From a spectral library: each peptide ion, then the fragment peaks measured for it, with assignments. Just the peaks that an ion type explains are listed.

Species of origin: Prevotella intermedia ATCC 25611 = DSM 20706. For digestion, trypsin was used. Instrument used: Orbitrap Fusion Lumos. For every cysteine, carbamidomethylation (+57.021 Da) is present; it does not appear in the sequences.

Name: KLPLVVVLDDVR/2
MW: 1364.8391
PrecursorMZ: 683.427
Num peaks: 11
175.1185 26 y1
225.1601 18 b2-NH3
274.1874 66 y2
310.2121 68 internal PLV
409.2795 34 internal PLVV
562.8368 26 y10++
617.3246 33 y5
716.3962 59 y6
815.4620 76 y7
914.5314 66 y8
1124.6678 100 y10
Confidence: 0.99

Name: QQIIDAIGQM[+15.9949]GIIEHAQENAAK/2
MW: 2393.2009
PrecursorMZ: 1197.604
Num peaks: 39
129.1018 12 y1-H2O
147.1127 12 y1
218.1499 15 y2
239.1137 33 b2-H2O
240.0979 28 b2-NH3
242.1499 10 internal QI
257.1245 100 b2
289.1874 16 y3
300.1557 22 internal IDA
342.2029 20 internal IID
352.1980 41 b3-H2O
353.1822 90 b3-NH3
355.2334 10 internal QII
370.2086 54 b3
403.2297 21 y4
465.2823 11 b4-H2O
466.2668 35 b4-NH3
532.2734 16 y5
580.3093 36 b5-H2O
581.2949 43 b5-NH3
651.3474 24 b6-H2O
652.3339 25 b6-NH3
660.3315 17 y6
669.3573 36 b6
731.3723 31 y7
868.4285 61 y8
979.4574 11 y9-H2O
997.4703 40 y9
1110.5519 40 y10
1189.1031 13 precursor-NH3++
1189.5977 23 precursor-NH3++ iso1
1280.6608 33 y12
1363.7024 29 y13-CH4SO
1427.6982 16 y13
1548.7770 56 y15-CH4SO
1612.7777 38 y15
1725.8616 12 y16
1732.9094 15 y17-CH4SO
1847.9193 13 y18-CH4SO
Confidence: 0.99

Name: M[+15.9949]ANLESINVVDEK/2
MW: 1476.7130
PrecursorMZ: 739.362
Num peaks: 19
129.1018 57 y1-H2O
130.0859 20 y1-NH3
147.1124 42 y1
191.0844 67 a2
200.1396 25 internal NL-CO
219.0796 100 b2
228.1335 32 internal NL
258.1446 25 y2-H2O
276.1544 39 y2
333.1226 71 b3
391.1827 62 y3
414.2354 21 internal SINV
446.2057 24 b4
490.2487 34 y4
703.3619 46 y6
903.4775 95 y8
1014.5013 26 y9-H2O
1032.5183 67 y9
1145.5980 47 y10
Confidence: 0.99